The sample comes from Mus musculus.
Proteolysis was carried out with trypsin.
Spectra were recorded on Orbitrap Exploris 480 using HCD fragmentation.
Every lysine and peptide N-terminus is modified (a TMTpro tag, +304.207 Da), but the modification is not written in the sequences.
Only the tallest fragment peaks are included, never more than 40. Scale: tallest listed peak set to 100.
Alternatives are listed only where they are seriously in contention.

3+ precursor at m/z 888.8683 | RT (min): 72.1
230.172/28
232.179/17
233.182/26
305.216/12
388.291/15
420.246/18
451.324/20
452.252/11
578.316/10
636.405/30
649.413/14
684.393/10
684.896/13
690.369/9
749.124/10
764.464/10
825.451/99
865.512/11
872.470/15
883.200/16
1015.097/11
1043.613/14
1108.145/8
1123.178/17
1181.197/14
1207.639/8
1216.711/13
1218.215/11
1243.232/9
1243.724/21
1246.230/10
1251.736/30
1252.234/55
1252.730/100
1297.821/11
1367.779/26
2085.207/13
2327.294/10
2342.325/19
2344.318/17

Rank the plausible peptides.
  DGTLKEDKTQGQK: high

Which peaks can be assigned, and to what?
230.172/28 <?>
232.179/17 <?>
233.182/26 <?>
305.216/12 <tag ion>
388.291/15 <?>
420.246/18 <b1>
451.324/20 <y1>
452.252/11 <?>
578.316/10 <b3>
636.405/30 <y3>
649.413/14 <y6 2+>
684.393/10 <b7 2+>
684.896/13 <b7 2+ iso1>
690.369/9 <?>
749.124/10 <y12 3+>
764.464/10 <y4>
825.451/99 <?>
865.512/11 <y5>
872.470/15 <?>
883.200/16 <p-NH3 3+>
1015.097/11 <b10 2+>
1043.613/14 <b11 2+>
1108.145/8 <?>
1123.178/17 <y12 2+>
1181.197/14 <?>
1207.639/8 <?>
1216.711/13 <?>
1218.215/11 <?>
1243.232/9 <?>
1243.724/21 <?>
1246.230/10 <?>
1251.736/30 <?>
1252.234/55 <?>
1252.730/100 <?>
1297.821/11 <y6>
1367.779/26 <b7>
2085.207/13 <?>
2327.294/10 <?>
2342.325/19 <?>
2344.318/17 <?>